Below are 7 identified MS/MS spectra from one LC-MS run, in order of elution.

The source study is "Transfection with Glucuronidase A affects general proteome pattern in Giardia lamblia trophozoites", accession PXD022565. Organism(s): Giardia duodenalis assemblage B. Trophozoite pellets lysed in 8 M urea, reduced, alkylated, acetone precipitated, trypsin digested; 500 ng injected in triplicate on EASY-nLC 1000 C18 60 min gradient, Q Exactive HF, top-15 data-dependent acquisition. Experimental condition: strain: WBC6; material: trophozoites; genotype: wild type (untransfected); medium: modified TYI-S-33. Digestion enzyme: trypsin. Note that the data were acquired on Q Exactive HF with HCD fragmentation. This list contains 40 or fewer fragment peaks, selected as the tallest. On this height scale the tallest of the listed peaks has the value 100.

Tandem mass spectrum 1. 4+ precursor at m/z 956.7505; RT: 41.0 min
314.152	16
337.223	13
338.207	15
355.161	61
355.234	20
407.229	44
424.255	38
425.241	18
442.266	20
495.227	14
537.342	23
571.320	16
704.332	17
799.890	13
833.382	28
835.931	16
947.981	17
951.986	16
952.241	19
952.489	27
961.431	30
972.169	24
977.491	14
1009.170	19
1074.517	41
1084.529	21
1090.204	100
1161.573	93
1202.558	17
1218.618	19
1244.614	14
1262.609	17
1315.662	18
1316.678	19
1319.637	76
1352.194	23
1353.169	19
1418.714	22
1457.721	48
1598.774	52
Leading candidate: QILSLPEQPNPGIHQTELTKPADLQIQEEQGNTR at M+1
Probability correct: 90%
Other candidates: none in contention
Calculated mass: 3821.9548 Da
Observed mass: 3822.973 Da (M+1 peak)
Peak identities:
- 337.223: b3-18
- 338.207: b3-17
- 355.161: PEQ internal
- 355.234: b3
- 424.255: b4-18
- 425.241: b4-17
- 442.266: b4
- 537.342: b5-18
- 704.332: y6
- 799.890: y14^2
- 833.382: y7
- 951.986: p-18^4
- 952.241: p-17^4
- 952.489: p-17^4 iso1
- 961.431: y8
- 972.169: y26^3
- 1074.517: y9
- 1090.204: y29^3
- 1202.558: y10
- 1218.618: y21^2
- 1315.662: y11
- 1352.194: y24^2
- 1457.721: y26^2
- 1598.774: y14

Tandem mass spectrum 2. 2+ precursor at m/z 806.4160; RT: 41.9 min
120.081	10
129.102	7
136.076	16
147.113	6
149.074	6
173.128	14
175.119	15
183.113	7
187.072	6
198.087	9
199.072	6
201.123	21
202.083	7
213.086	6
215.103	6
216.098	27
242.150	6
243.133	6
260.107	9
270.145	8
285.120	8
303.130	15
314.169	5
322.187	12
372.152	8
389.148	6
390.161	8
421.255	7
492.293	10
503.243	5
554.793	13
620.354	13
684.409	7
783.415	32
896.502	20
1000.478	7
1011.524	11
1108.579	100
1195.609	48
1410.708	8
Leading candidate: ISSQSPDIYQAVFR at M+1
Probability correct: 99%
Other candidates: none in contention
Calculated mass: 1609.8100 Da
Observed mass: 1610.817 Da (M+1 peak)
Peak identities:
- 120.081: imm. F
- 136.076: imm. Y
- 173.128: a2
- 175.119: y1
- 183.113: b2-18
- 198.087: SQ-18 internal
- 201.123: b2
- 213.086: PD internal
- 216.098: SQ internal
- 270.145: b3-18
- 285.120: SSQ-18 internal
- 303.130: SSQ internal
- 322.187: y2
- 390.161: SSQS internal
- 421.255: y3
- 492.293: y4
- 503.243: b5
- 554.793: y9^2
- 620.354: y5
- 783.415: y6
- 896.502: y7
- 1011.524: y8
- 1108.579: y9
- 1195.609: y10
- 1410.708: y12

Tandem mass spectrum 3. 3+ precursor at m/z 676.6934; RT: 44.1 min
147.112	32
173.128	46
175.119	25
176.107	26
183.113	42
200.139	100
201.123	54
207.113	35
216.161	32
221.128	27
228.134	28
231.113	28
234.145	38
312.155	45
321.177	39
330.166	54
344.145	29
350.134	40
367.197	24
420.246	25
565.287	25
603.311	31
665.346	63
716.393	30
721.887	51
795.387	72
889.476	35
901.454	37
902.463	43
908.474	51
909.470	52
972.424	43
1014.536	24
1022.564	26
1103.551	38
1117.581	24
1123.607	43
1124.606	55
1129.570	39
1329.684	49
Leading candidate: VSNNGLISLDIC(+57.02)HAIVSSK at M+1
Probability correct: 95%
Other candidates: none in contention
Calculated mass: 2026.0517 Da
Observed mass: 2027.058 Da (M+1 peak)
Peak identities:
- 147.112: y1
- 234.145: y2
- 321.177: y3
- 420.246: y4
- 565.287: y10^2
- 665.346: y12^2
- 721.887: y13^2
- 901.454: y8
- 902.463: y8 iso1
- 1014.536: y9
- 1129.570: y10
- 1329.684: y12

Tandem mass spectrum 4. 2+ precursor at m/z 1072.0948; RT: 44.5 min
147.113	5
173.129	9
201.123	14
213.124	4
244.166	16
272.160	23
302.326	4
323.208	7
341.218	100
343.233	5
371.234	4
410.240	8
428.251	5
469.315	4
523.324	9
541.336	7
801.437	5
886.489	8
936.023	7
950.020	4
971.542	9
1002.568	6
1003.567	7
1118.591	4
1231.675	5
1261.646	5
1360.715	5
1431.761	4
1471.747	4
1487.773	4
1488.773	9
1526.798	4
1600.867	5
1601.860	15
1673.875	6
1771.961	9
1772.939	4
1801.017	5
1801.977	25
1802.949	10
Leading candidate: TVAVGIIQ(+0.98)EIDKEEFKPPK at M+1
Probability correct: 90%
Other candidates: none in contention
Calculated mass: 2141.1620 Da
Observed mass: 2142.175 Da (M+1 peak)
Peak identities:
- 147.113: y1
- 173.129: a2
- 201.123: b2
- 244.166: y2
- 272.160: b3
- 323.208: y3-18
- 341.218: y3
- 371.234: b4
- 410.240: b5-18
- 428.251: b5
- 469.315: y4
- 523.324: b6-18
- 541.336: b6
- 801.437: y13^2
- 886.489: y15^2
- 936.023: y16^2
- 950.020: b17^2
- 971.542: y17^2
- 1002.568: y8
- 1003.567: y8 iso1
- 1471.747: y12-17
- 1488.773: y12
- 1526.798: b14
- 1601.860: y13
- 1673.875: b15
- 1771.961: y15
- 1801.977: b16

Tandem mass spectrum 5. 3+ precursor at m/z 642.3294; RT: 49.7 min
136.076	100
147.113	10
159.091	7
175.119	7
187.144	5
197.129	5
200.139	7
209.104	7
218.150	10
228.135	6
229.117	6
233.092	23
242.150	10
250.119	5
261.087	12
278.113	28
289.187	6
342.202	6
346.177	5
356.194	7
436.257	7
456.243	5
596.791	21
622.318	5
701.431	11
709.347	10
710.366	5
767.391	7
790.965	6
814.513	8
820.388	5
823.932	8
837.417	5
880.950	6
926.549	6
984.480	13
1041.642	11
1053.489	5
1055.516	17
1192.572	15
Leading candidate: YNLDLIHAFQSGEFAAK at M+1
Probability correct: 99%
Other candidates: none in contention
Calculated mass: 1922.9527 Da
Protein's organism: Giardia duodenalis
Observed mass: 1923.966 Da (M+1 peak)
Peak identities:
- 136.076: imm. Y
- 147.113: y1
- 200.139: y2-18
- 209.104: HA internal
- 218.150: y2
- 228.135: NL internal
- 229.117: LD internal
- 250.119: a2
- 261.087: b2-17
- 278.113: b2
- 289.187: y3
- 342.202: LDL internal
- 346.177: y7-18^2
- 436.257: y4
- 456.243: NLDL internal
- 596.791: y11^2
- 622.318: y6
- 709.347: y7
- 767.391: y14^2
- 820.388: y8-17
- 823.932: y15^2
- 837.417: y8
- 880.950: y16^2
- 984.480: y9
- 1055.516: y10
- 1192.572: y11

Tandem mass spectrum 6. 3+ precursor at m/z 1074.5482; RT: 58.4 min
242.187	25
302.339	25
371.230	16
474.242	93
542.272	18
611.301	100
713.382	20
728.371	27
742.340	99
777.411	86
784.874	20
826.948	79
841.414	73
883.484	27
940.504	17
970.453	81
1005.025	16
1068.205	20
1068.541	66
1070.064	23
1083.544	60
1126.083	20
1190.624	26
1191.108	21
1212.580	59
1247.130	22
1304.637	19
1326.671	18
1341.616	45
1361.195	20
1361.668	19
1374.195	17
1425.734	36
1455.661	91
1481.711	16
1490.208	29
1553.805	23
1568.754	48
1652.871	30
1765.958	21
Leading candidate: LKEELDALREEVQVLNEELEVMHGQNR at M+1
Probability correct: 99%
Other candidates: none in contention
Calculated mass: 3219.6194 Da
Observed mass: 3220.623 Da (M+1 peak)
Peak identities:
- 242.187: b2
- 371.230: b3
- 474.242: y4
- 542.272: y9^2
- 611.301: y5
- 713.382: b12^2
- 728.371: b6
- 742.340: y6
- 777.411: b13^2
- 784.874: y13^2
- 826.948: b14^2
- 841.414: y7
- 883.484: b15^2
- 940.504: b16^2
- 970.453: y8
- 1005.025: b17^2
- 1068.205: p-18^3
- 1068.541: p-17^3
- 1083.544: y9
- 1126.083: b19^2
- 1190.624: b20^2
- 1212.580: y10
- 1247.130: y21^2
- 1304.637: y22^2
- 1326.671: b11
- 1341.616: y11
- 1361.195: y23^2
- 1374.195: b23^2
- 1425.734: b12
- 1455.661: y12
- 1481.711: y25-17^2
- 1490.208: y25^2
- 1553.805: b13
- 1568.754: y13
- 1652.871: b14
- 1765.958: b15

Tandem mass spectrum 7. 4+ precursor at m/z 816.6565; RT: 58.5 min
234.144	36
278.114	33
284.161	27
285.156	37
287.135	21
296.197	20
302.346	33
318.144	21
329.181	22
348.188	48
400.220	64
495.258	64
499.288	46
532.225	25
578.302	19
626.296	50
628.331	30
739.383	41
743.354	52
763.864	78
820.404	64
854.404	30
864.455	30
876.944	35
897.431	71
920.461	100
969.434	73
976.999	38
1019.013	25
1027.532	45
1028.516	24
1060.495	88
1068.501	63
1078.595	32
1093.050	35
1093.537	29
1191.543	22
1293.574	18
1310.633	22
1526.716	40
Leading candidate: LTNAVEDPGYM(+15.99)TLSLISENKVDDLMFNSK at M+3
Probability correct: 90%
Other candidates: none in contention
Calculated mass: 3259.5628 Da
Protein's organism: Giardia duodenalis
Observed mass: 3262.597 Da (M+3 peak)
Peak identities:
- 234.144: y2
- 285.156: NAV internal
- 287.135: TNA internal
- 318.144: PGY internal
- 329.181: b3
- 348.188: y3
- 400.220: b4
- 495.258: y4
- 499.288: b5
- 626.296: y5
- 628.331: b6
- 739.383: y6
- 743.354: b7
- 763.864: y13^2
- 820.404: y14^2
- 854.404: y7
- 876.944: y15^2
- 897.431: b9
- 920.461: y16^2
- 969.434: y8
- 976.999: y17^2
- 1019.013: y18-17^2
- 1027.532: y18^2
- 1060.495: b10
- 1068.501: y9
- 1310.633: y11
- 1526.716: y13